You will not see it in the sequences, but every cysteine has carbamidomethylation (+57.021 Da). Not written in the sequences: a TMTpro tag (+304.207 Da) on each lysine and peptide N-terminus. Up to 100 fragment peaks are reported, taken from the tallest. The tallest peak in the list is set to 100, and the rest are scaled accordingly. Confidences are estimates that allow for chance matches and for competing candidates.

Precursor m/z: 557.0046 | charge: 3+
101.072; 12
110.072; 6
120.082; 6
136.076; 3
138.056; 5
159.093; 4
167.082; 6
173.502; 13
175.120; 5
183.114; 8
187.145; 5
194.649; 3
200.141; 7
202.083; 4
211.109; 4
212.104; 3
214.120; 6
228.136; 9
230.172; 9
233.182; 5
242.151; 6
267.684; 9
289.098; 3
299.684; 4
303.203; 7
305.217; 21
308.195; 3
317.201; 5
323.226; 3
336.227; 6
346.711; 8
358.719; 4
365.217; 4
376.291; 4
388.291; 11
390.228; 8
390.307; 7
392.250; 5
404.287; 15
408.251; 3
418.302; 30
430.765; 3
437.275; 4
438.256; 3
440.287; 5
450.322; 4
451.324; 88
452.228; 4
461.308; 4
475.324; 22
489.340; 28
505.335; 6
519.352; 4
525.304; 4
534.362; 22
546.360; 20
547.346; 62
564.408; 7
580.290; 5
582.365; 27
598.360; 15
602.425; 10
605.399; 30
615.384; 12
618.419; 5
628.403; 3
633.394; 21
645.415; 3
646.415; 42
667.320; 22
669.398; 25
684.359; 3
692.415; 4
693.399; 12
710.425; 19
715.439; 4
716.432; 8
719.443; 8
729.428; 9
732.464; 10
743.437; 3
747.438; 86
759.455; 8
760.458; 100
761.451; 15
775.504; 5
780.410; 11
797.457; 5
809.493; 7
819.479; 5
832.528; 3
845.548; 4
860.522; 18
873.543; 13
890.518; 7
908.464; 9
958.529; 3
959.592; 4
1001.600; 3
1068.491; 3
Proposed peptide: VAASNIVQMK (very strong, 99%)
Molecular formula: C61[13C]14H131N15[15N]4O20S; Error: +1.8 ppm; Explained intensity: 37%; Precursor neutral mass: 1667.992 Da
Annotated peaks: y1 = 451.324; y2 = 582.365; y3 = 710.425; y4 = 809.493; b1 = 404.287; b2 = 475.324; b3 = 546.360; b4 = 633.394; b5 = 747.438; b6 = 860.522; b7 = 959.592; y3-H2O = 692.415; y3-NH3 = 693.399; b4-H2O = 615.384; b5-H2O = 729.428; a1 = 376.291; a4 = 605.399; a5 = 719.443; a6 = 832.528; immonium Q = 101.072; whole tag = 305.217
Likely also present: LEVNLQAM(ox)K [z=3] - b2 = 547.346; y2 = 598.360; b3 = 646.415; y3 = 669.398; b4 = 760.458; y4 = 797.457; b5 = 873.543; b6 = 1001.600

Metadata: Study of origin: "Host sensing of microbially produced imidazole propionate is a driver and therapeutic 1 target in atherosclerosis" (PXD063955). The sample analysed here came from Mus musculus. Cells lysed in 2% SDS/TCEP buffer with protease and phosphatase inhibitors, boiled, clarified; protein digested and analysed by LC-MS/MS on an Orbitrap Fusion, likely isobaric-labelled multiplexes with peptide fractions. Peptides were generated by digestion with trypsin. Fragmentation was carried out by HCD, with Orbitrap Fusion as the instrument.